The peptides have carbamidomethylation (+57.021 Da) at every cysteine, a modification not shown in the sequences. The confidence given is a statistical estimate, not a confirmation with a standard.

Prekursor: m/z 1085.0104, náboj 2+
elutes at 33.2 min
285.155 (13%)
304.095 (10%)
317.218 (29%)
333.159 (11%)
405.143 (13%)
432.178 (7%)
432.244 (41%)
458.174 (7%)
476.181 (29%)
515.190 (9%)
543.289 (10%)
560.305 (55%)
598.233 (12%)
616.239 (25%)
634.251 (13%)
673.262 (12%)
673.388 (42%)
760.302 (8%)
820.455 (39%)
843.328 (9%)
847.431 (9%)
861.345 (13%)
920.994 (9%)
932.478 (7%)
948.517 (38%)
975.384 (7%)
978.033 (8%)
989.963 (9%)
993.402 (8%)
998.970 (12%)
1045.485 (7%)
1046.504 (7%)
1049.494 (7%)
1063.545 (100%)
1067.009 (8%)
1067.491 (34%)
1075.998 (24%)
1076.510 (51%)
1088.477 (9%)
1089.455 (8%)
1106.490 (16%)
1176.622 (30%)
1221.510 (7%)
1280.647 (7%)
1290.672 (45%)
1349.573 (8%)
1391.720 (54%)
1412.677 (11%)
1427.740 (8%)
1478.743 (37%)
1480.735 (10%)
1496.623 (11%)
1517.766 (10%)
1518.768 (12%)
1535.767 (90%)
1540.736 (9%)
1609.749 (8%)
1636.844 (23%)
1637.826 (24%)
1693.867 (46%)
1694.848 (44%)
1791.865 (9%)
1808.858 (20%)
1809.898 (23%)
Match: ATGMDGTGSTNIDQFIQDAVK
Probability: 99%
Other contenders: none close
Mods: none | Calculated mass: 2168.0056 Da | Error: +0.3 ppm | Explained intensity: 79% | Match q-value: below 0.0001 | Observed mass: 2168.006 Da
Peak labels: 304.095 is internal GMD, 317.218 is y3, 405.143 is internal TGMD, 432.244 is y4, 458.174 is b5-18, 476.181 is b5, 515.190 is b6-18, 560.305 is y5, 616.239 is b7-18, 634.251 is b7, 673.262 is b8-18, 673.388 is y6, 760.302 is b9-18, 820.455 is y7, 847.431 is y16(2+), 861.345 is b10-18, 948.517 is y8, 975.384 is b11-18, 989.963 is y19-18(2+), 993.402 is b11, 998.970 is y19(2+), 1046.504 is y9-17, 1049.494 is y20(2+), 1063.545 is y9, 1075.998 is p-18(2+), 1076.510 is p-17(2+), 1088.477 is b12-18, 1089.455 is b12-17, 1106.490 is b12, 1176.622 is y10, 1221.510 is b13, 1290.672 is y11, 1349.573 is b14, 1391.720 is y12, 1478.743 is y13, 1496.623 is b15, 1517.766 is y14-18, 1518.768 is y14-17, 1535.767 is y14, 1636.844 is y15, 1693.867 is y16, 1791.865 is y17-17, 1808.858 is y17

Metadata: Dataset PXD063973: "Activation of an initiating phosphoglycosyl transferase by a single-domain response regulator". The material is from Myxococcus xanthus DK 1622. Recorded for this sample: strain: DK1622 background; material: cells. Proteins were subjected to digestion with trypsin. The instrument was Orbitrap Exploris 480, and the fragmentation method was HCD.